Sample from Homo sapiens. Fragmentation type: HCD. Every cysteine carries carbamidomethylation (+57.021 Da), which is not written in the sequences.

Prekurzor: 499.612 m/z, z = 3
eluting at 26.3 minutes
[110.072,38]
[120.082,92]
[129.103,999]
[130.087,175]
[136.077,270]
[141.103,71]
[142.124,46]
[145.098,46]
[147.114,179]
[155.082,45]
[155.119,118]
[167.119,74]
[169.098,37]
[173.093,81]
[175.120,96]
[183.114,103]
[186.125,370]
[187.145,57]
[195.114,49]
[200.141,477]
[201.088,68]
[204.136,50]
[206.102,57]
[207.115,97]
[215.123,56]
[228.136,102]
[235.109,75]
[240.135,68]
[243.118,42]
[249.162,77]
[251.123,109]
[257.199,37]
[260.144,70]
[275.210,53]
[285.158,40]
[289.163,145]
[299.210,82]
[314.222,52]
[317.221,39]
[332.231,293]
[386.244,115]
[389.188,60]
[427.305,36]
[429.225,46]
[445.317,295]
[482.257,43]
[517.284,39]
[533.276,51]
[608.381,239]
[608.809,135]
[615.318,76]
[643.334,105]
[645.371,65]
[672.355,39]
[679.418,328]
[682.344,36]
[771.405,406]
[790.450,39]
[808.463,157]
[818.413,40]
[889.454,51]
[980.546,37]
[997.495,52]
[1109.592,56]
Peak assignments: {"y1+ +K": 147.11, "y2+ +K": 275.21, "y3+ +G": 332.23, "y4+ +L": 445.32, "y5+ +Y": 608.38, "y6+ +A": 679.42, "y7+ +E": 808.46, "y9+ +TA": 980.55, "y10+ +E": 1109.59, "b2+ +KM": 260.14, "b4+ +KE": 517.28, "b7+ +TAE": 818.41, "b8+ +A": 889.45, "y1-H2O+": 129.10, "y1-NH3+": 130.09, "y2-H2O+": 257.20, "y3-H2O+": 314.22, "y4-H2O+": 427.31, "y7-H2O+": 790.45, "b2-NH3+": 243.12, "internal LGK": 299.21, "internal MKE": 389.19, "immonium Y": 136.08}
Peptide candidates:
#1 KMKETAEAYLGKK (99%)
PTMs: none
Theoretical neutral mass: 1495.8069 Da
Explained intensity: 48%
Protein's organism: Homo sapiens